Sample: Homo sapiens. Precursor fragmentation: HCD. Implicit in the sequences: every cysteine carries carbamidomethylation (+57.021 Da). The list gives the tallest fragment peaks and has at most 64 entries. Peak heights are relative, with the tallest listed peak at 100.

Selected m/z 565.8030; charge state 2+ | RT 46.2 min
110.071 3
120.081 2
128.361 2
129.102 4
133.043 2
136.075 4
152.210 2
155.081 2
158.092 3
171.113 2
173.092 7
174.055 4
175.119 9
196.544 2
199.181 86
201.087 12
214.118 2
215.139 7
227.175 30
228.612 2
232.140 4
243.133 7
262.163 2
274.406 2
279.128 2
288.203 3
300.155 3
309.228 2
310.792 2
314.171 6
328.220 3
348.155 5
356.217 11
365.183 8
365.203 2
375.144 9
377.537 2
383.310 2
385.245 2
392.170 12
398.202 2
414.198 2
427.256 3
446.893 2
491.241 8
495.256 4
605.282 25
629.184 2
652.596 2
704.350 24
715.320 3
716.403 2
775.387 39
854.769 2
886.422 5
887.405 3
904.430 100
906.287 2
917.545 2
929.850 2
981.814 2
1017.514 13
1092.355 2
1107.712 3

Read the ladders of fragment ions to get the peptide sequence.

The 2+ precursor at m/z 565.8030 corresponds to a neutral mass of 1129.591 Da.

From the C-terminus, the y series, with water plus one proton (19.018) as its origin:
y1 175.119: +156.101 = R
y2 232.140: +57.021 = G
y3 392.170: +160.030 = C(+57.02)
y4 491.241: +99.071 = V
y5 605.282: +114.041 = N
y6 704.350: +99.068 = V
y7 775.387: +71.037 = A
y8 904.430: +129.043 = E
y9 1017.514: +113.084 = L/I
Subtracting the last y ion from MH+: 113.08 = L/I

Reading the b ions from the N-terminus, with a proton (1.007) as the start:
b2 227.175: +226.168 = a gap consistent with L/I + L/I
b3 356.217: +129.042 = E
b4 427.256: +71.039 = A

Sequence matched: IIEAVNVCGR (theoretical mass 1129.591 Da). The steps do not tell L from I, so the letters chosen there are not shown by the ladders.

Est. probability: 99%
Peaks accounted for:
  133.043 C(cam) immonium
  158.092 y1-17
  171.113 internal AV
  173.092 internal EA-28
  175.119 y1
  199.181 a2
  201.087 internal EA
  214.118 internal VN
  215.139 internal IE-28
  227.175 b2
  232.140 y2
  243.133 internal IE
  300.155 internal EAV
  314.171 internal IEA
  328.220 a3
  356.217 b3
  375.144 y3-17
  392.170 y3
  414.198 internal EAVN
  427.256 b4
  491.241 y4
  605.282 y5
  704.350 y6
  775.387 y7
  886.422 y8-18
  887.405 y8-17
  904.430 y8
  1017.514 y9